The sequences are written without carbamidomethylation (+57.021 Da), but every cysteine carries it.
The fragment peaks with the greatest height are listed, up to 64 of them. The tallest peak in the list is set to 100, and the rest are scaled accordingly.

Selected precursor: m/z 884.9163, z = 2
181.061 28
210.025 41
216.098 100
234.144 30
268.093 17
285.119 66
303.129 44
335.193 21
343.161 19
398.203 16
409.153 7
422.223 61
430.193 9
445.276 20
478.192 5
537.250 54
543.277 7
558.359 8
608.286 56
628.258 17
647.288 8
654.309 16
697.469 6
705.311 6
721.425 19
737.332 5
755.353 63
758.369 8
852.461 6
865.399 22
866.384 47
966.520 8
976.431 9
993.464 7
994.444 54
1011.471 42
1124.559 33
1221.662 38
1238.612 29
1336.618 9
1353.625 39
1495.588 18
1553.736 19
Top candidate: SQSLDNLQQFADSTSK
How sure: 99%
Could also be: none
PTMs: none
Chemical formula: C73H117N21O30
Calculated mass: 1767.8275 Da
Backbone bonds with an ion: 11 of 15
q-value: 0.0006
Measured neutral mass: 1767.818 Da
Order not shown by the fragments: S1-Q2, D5-N6, S15-K16
Ions assigned:
181.061 28 none
210.025 41 none
216.098 100 b2
234.144 30 y2
268.093 17 none
285.119 66 b3-H2O
303.129 44 b3
335.193 21 y3
343.161 19 internal-LDN
398.203 16 b4-H2O
409.153 7 none
422.223 61 y4
430.193 9 internal-SLDN
445.276 20 none
478.192 5 none
537.250 54 y5
543.277 7 none
558.359 8 none
608.286 56 y6
628.258 17 b6-NH3
647.288 8 none
654.309 16 none
697.469 6 none
705.311 6 none
721.425 19 none
737.332 5 none
755.353 63 y7
758.369 8 b7
852.461 6 none
865.399 22 y8-H2O
866.384 47 y8-NH3
966.520 8 none
976.431 9 none
993.464 7 y9-H2O
994.444 54 y9-NH3
1011.471 42 y9
1124.559 33 y10
1221.662 38 none
1238.612 29 none
1336.618 9 none
1353.625 39 y12
1495.588 18 none
1553.736 19 y14

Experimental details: Sample from Salmo salar. Sample conditions: material: blood plasma. The proteins underwent trypsin digestion. The peptides were measured on Q Exactive.